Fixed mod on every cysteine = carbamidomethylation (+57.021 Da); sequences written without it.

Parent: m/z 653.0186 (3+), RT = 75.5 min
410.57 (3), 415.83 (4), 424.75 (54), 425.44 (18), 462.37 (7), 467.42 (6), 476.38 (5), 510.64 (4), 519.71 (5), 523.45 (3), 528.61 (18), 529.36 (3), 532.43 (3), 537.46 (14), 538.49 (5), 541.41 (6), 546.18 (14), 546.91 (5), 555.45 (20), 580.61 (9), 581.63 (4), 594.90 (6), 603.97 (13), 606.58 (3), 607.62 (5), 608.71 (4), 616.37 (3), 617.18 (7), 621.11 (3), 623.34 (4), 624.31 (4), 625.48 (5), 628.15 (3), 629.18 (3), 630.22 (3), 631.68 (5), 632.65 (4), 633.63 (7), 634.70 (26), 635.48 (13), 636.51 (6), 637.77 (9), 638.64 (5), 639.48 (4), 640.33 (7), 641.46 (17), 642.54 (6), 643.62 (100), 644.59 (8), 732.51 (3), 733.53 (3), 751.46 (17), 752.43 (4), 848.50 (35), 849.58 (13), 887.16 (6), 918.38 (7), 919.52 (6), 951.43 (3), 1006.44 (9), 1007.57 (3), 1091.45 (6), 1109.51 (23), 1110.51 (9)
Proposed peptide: SPNDSLHSISAPPLIPSPK (90%)
Formula: C87H141N23O28; Matched intensity: 38%; Protein match: Auxilin-like clathrin uncoating factor SWA2 (SWA2, Q06677); Measured neutral mass: 1956.034 Da; Residues the ladder does not order: S1-P2, N3-I9, P13-L14, I15-K19
Assignments: 424.75 is y8++ | 519.71 is b10++ | 541.41 is y5 | 546.18 is b11-H2O++ | 555.45 is b11++ | 603.97 is y12++ or b12++ | 751.46 is y7 | 752.43 is y7 isotope | 848.50 is y8 | 849.58 is y8 isotope | 887.16 is y17++ | 951.43 is b9 | 1006.44 is y10 | 1007.57 is y10 isotope | 1091.45 is b11-H2O | 1109.51 is b11 | 1110.51 is b11 isotope

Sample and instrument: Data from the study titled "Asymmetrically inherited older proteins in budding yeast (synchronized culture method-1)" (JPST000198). The sample material stems from Saccharomyces cerevisiae. Experimental condition: material: daughter cells; treatment: alpha-factor synchronization; time: one cell cycle after G1 release; fraction: fraction 16. Proteins were subjected to digestion with trypsin. Measurements were performed with LTQ Orbitrap as the instrument. Fragments were measured at unit resolution, so match them within 0.5 m/z.